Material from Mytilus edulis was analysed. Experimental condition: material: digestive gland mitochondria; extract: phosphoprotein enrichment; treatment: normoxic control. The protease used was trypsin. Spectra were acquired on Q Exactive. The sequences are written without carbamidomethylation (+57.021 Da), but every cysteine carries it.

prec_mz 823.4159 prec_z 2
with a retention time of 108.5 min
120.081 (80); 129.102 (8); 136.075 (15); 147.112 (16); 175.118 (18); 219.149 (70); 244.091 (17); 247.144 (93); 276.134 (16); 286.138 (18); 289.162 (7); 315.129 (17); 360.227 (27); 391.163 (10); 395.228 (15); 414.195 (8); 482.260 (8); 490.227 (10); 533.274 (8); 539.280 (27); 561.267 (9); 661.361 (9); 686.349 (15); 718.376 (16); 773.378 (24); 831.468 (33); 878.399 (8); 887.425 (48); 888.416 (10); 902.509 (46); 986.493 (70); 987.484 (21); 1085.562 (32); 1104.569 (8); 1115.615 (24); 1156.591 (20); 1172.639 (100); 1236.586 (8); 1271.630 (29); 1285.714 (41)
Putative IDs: {"VFQDAVVNSFGSFTK": "99%"}
Formula: C76H112N18O23
Theoretical neutral mass: 1644.8148 Da
Mass error: +1.5 ppm
Matched intensity: 63%
Backbone bonds with an ion: 12 of 14
Precursor neutral mass: 1644.817 Da
Stretches of unproven order: V1-F2, F13-T14
Explained peaks: 120.081 (imm(F)), 129.102 (y1-18), 147.112 (y1), 219.149 (a2), 244.091 (internal QD), 247.144 (b2), 276.134 (internal FQ), 286.138 (internal DAV), 315.129 (internal QDA), 391.163 (internal FQD), 395.228 (y3), 414.195 (internal QDAV), 482.260 (y4), 490.227 (b4), 533.274 (a5), 539.280 (y5), 561.267 (b5), 686.349 (y6), 773.378 (y7), 887.425 (y8), 986.493 (y9), 1085.562 (y10), 1156.591 (y11), 1271.630 (y12)
Likely also present: VFIIGGGVAGLSAVGTAR (2+, m/z 822.98): 175.118 (y1), 360.227 (b3), 661.361 (y7), 831.468 (y9), 902.509 (y10), 1115.615 (y13), 1172.639 (y14), 1285.714 (y15)